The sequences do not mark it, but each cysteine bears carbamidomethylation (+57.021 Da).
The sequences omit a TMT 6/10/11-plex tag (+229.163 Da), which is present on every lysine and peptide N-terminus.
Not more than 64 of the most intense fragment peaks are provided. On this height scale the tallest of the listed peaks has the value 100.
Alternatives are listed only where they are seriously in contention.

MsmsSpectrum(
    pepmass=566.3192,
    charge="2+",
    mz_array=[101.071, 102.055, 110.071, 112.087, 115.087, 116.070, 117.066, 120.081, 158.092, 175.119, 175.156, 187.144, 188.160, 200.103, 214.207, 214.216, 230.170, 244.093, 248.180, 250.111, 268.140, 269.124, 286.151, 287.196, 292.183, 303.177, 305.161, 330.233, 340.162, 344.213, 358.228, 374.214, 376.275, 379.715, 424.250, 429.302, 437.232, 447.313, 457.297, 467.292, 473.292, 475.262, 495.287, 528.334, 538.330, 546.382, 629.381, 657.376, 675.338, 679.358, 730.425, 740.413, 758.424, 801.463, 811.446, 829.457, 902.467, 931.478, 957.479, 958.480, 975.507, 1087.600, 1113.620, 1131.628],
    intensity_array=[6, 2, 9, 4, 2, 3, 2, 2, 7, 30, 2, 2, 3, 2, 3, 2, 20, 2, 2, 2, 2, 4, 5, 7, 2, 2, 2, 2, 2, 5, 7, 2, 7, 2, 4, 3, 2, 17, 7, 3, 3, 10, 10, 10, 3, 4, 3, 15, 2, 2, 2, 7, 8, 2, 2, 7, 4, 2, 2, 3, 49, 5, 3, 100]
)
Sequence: GGLAETAQR [high, 99%]
PTMs: only the fixed ones
Molecular formula: C44[13C]4H83N14[15N]O16
Theoretical neutral mass: 1130.6247 Da
Error: -0.7 ppm
Backbone bonds with an ion: 7 of 8
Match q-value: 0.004
Taxon: Homo sapiens
Precursor neutral mass: 1130.624 Da
Cleavage: one end was not made by the enzyme
Residues the ladder does not order: G1-G2
Labelled peaks:
m/z 101.071: imm Q
m/z 102.055: imm E
m/z 112.087: imm R-NH3
m/z 158.092: y_1-NH3
m/z 175.119: y_1
m/z 230.170: intact tag
m/z 286.151: y_2-NH3
m/z 303.177: y_2
m/z 344.213: b_2
m/z 374.214: y_3
m/z 429.302: a_3
m/z 457.297: b_3
m/z 475.262: y_4
m/z 528.334: b_4
m/z 629.381: a_5
m/z 657.376: b_5
m/z 675.338: y_6
m/z 730.425: a_6
m/z 740.413: b_6-H2O
m/z 758.424: b_6
m/z 801.463: a_7
m/z 811.446: b_7-H2O
m/z 829.457: b_7
m/z 1131.628: parent

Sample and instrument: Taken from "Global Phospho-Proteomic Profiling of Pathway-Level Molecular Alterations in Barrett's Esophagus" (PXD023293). Derived from Homo sapiens. Experimental condition: material: esophageal biopsy; multiplexed: Barrett's esophagus, paired adjacent normal and non-Barrett's control biopsies. The digest was prepared with trypsin. Acquisition was done on Q Exactive HF-X. These are deconvoluted peaks, so an ion of higher charge, the precursor included, can appear at its 1+ m/z.